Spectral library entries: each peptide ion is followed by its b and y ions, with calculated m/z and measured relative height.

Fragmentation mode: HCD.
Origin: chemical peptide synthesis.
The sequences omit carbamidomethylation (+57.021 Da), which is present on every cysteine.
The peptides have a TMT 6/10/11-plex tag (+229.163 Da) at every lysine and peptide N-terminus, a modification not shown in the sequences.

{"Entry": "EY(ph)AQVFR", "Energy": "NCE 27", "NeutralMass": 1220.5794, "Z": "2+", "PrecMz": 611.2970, "mz": [175.1190, 322.1874, 359.2128, 421.2558, 549.3143, 620.3515, 673.2796, 801.3381, 863.3811, 900.4066, 1047.4750], "intensity": [100.0, 60.0, 17.0, 15.0, 3.0, 4.0, 11.0, 30.0, 10.0, 53.0, 41.0], "ion": ["y1", "y2", "b1", "y3", "y4", "y5", "b3", "b4", "y6", "b5", "b6"]}

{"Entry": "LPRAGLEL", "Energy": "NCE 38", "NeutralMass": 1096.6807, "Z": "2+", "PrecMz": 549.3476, "mz": [132.1019, 261.1445, 334.2263, 343.2543, 362.7370, 419.2790, 483.8003, 658.3882, 724.4667, 755.4410, 837.5508, 966.5934], "intensity": [22.5, 9.9, 4.2, 100.0, 9.9, 19.7, 84.5, 2.8, 2.8, 100.0, 2.8, 4.2], "ion": ["y1", "y2", "b4^2", "b1", "b5^2", "b6^2", "b7^2", "y6", "b5", "y7", "b6", "b7"]}

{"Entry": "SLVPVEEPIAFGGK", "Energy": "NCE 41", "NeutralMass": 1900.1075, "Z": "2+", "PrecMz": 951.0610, "mz": [317.2022, 376.2757, 430.2863, 433.2972, 490.3187, 529.3547, 626.4075, 637.3871, 708.4242, 725.4759, 821.5082, 854.5185, 918.5610, 983.5611, 1047.6036, 1176.6462, 1372.7673], "intensity": [73.0, 9.0, 100.0, 10.0, 23.0, 51.0, 2.0, 19.0, 21.0, 4.0, 3.0, 4.0, 18.0, 3.0, 2.0, 2.0, 3.0], "ion": ["b1", "y1", "b2", "y2", "y3", "b3", "b4", "y4", "y5", "b5", "y6", "b6", "y7", "b7", "y8", "y9", "y11"]}

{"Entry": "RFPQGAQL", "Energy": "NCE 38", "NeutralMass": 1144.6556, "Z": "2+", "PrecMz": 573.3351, "mz": [132.1019, 260.1605, 379.7292, 386.2713, 408.2399, 443.7585, 507.7878, 533.3397, 613.3304, 630.3925, 758.4510, 760.3988, 815.4725, 886.5096, 1014.5682], "intensity": [11.0, 15.0, 22.0, 38.0, 31.0, 47.0, 100.0, 13.0, 15.0, 6.0, 12.0, 5.0, 12.0, 30.0, 4.0], "ion": ["y1", "y2", "b4^2", "b1", "b5^2", "b6^2", "b7^2", "b2", "y6", "b3", "b4", "y7", "b5", "b6", "b7"]}